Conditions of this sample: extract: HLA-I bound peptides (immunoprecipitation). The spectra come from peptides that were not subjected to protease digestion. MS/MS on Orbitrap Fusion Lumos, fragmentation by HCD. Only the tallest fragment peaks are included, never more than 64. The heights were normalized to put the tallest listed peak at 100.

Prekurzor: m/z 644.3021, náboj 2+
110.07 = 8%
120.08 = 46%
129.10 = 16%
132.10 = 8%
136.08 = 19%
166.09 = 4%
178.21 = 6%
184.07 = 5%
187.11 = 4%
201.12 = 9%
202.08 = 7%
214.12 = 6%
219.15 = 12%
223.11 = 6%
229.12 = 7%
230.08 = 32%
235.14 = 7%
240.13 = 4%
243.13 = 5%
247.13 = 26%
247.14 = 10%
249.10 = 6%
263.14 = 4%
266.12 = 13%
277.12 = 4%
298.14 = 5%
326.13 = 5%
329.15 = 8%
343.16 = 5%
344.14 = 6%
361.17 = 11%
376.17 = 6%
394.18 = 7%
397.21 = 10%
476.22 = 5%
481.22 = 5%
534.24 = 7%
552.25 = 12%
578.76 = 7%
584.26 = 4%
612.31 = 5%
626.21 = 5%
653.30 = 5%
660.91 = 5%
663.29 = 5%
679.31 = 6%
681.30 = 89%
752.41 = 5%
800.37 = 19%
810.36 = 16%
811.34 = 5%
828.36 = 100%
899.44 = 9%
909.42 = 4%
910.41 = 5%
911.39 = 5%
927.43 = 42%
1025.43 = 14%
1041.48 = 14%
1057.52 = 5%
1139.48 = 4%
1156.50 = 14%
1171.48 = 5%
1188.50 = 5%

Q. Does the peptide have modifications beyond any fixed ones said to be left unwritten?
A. No, none to report.

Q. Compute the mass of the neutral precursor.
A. The value is 1286.590 Da, the product of (m/z − 1.00728) and 2.

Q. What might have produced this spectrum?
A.
- HQQSAEFVNDL (confident, 99%)

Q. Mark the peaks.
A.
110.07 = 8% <imm. H>
120.08 = 46% <imm. F>
129.10 = 16% <?>
132.10 = 8% <y1>
136.08 = 19% <?>
166.09 = 4% <?>
178.21 = 6% <?>
184.07 = 5% <?>
187.11 = 4% <?>
201.12 = 9% <?>
202.08 = 7% <int ND-CO>
214.12 = 6% <int VN>
219.15 = 12% <int FV-CO>
223.11 = 6% <?>
229.12 = 7% <y2-H2O>
230.08 = 32% <int ND>
235.14 = 7% <?>
240.13 = 4% <?>
243.13 = 5% <?>
247.13 = 26% <y2>
247.14 = 10% <int FV>
249.10 = 6% <b2-NH3>
263.14 = 4% <?>
266.12 = 13% <b2>
277.12 = 4% <int EF>
298.14 = 5% <?>
326.13 = 5% <?>
329.15 = 8% <int VND>
343.16 = 5% <y3-H2O>
344.14 = 6% <y3-NH3>
361.17 = 11% <y3>
376.17 = 6% <b3-H2O>
394.18 = 7% <b3>
397.21 = 10% <?>
476.22 = 5% <int FVND>
481.22 = 5% <b4>
534.24 = 7% <b5-H2O>
552.25 = 12% <b5>
578.76 = 7% <b10 2+>
584.26 = 4% <?>
612.31 = 5% <?>
626.21 = 5% <?>
653.30 = 5% <a6>
660.91 = 5% <?>
663.29 = 5% <b6-H2O>
679.31 = 6% <?>
681.30 = 89% <b6>
752.41 = 5% <?>
800.37 = 19% <a7>
810.36 = 16% <b7-H2O>
811.34 = 5% <b7-NH3>
828.36 = 100% <b7>
899.44 = 9% <a8>
909.42 = 4% <b8-H2O>
910.41 = 5% <b8-NH3>
911.39 = 5% <?>
927.43 = 42% <b8>
1025.43 = 14% <?>
1041.48 = 14% <b9>
1057.52 = 5% <?>
1139.48 = 4% <b10-NH3>
1156.50 = 14% <b10>
1171.48 = 5% <?>
1188.50 = 5% <?>